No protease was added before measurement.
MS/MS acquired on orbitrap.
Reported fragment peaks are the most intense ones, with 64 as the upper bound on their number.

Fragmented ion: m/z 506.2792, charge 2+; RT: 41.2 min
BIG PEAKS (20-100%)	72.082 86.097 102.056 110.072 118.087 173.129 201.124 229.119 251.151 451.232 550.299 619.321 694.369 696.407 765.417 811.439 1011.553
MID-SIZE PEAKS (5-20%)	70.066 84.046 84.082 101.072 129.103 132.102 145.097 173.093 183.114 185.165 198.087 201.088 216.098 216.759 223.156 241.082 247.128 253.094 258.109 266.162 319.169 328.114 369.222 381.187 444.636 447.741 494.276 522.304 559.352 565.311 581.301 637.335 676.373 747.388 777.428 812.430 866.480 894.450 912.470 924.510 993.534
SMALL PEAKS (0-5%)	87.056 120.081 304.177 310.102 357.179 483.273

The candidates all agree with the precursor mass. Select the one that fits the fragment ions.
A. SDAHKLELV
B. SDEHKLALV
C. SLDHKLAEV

The answer is C. Matching the b and y ions to the spectrum gives 3 for A, 3 for B and 10 for C.

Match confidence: very high, 99%
Ion assignments:
y1: 118.087
y2: 247.128
y5: 559.352
y6: 696.407
y7: 811.439
y8: 924.510
b2: 201.124
b5: 581.301
b7: 765.417
b8++: 447.741
y2-H2O: 229.119
b2-H2O: 183.114
b6-H2O: 676.373
a2: 173.129
p: 1011.553
int(AE-CO): 173.093
int(AE): 201.088
int(DH): 253.094
int(HK): 266.162
int(DHK): 381.187
int(LDHK): 494.276
V immonium: 72.082
E-H2O immonium: 84.046
K-NH3 immonium: 84.082
L/I immonium: 86.097
E immonium: 102.056
H immonium: 110.072